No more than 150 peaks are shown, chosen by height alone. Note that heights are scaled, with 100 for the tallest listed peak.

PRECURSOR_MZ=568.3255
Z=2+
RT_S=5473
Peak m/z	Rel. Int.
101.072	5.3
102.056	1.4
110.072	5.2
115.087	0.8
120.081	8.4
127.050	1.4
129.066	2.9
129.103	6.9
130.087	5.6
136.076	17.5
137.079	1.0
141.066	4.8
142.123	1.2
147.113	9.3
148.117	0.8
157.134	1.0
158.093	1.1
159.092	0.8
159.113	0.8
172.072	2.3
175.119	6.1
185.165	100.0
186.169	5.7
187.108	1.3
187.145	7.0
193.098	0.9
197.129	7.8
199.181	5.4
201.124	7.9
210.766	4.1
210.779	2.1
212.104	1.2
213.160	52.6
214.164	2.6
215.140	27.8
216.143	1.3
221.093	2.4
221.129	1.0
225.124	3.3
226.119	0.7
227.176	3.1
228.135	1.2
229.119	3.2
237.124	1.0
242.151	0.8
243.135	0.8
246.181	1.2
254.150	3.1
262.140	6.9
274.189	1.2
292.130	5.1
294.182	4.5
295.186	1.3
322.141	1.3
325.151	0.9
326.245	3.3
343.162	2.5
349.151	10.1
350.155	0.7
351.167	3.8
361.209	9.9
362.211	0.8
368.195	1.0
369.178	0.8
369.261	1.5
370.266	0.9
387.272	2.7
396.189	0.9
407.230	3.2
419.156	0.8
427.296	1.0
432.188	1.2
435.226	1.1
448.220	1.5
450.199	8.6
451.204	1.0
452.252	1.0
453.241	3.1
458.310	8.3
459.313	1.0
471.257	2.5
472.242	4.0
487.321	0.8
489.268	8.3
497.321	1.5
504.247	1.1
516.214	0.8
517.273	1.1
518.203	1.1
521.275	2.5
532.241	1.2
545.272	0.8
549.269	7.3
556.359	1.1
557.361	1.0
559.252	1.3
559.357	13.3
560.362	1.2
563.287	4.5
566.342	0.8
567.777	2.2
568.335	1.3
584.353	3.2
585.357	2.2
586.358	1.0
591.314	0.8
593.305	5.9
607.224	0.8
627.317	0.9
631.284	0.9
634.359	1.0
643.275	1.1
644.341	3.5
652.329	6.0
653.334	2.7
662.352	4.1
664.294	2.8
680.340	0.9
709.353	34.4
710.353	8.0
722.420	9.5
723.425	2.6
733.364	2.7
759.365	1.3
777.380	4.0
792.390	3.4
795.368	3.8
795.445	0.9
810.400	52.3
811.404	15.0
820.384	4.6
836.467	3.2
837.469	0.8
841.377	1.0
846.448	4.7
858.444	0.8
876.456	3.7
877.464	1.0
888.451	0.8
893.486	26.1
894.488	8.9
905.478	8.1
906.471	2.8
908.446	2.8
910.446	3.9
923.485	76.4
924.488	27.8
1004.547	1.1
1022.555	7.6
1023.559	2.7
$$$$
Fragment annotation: 101.07 imm Q, 129.10 y1-18, 130.09 y1-17, 136.08 imm Y, 137.08 imm Y iso1, 147.11 y1, 148.12 y1 iso1, 185.17 a2, 186.17 a2 iso1, 187.15 internal LT-28, 193.10 internal GY-28, 197.13 internal LT-18, 213.16 b2, 214.16 b2 iso1, 215.14 internal LT, 216.14 internal LT iso1, 221.09 internal GY, 228.14 internal QV, 262.14 y2, 292.13 internal YQ, 322.14 internal TGY, 326.25 b3, 343.16 internal QVD, 349.15 internal GYQ, 350.16 internal GYQ iso1, 361.21 y3, 362.21 y3 iso1, 427.30 b4, 435.23 internal LTGY, 448.22 internal GYQV, 450.20 internal TGYQ, 451.20 internal TGYQ iso1, 453.24 y8-18^2, 471.26 y4-18, 472.24 y4-17, 489.27 y4, 652.33 y5, 653.33 y5 iso1, 709.35 y6, 710.35 y6 iso1, 792.39 y7-18, 810.40 y7, 811.40 y7 iso1, 905.48 y8-18, 923.49 y8, 924.49 y8 iso1, 1004.55 y9-18, 1022.56 y9, 1023.56 y9 iso1
Best hit: LVLTGYQVDK 0.99
Molecular formula: C52H86N12O16; Monoisotopic mass: 1134.6285 Da; Error: +7.0 ppm; Cleavages seen: 9 of 9; Protein match: Cystatin-A (CSTA, P01040); Organism: Homo sapiens; Stretches of unproven order: none

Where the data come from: The sample originates from Homo sapiens. Sample conditions: material: stimulated saliva; extract: LysC and trypsin digest; method: nano-LC C18 reversed phase, Q Exactive HF, top12 DDA HCD. MS/MS fragmentation: HCD.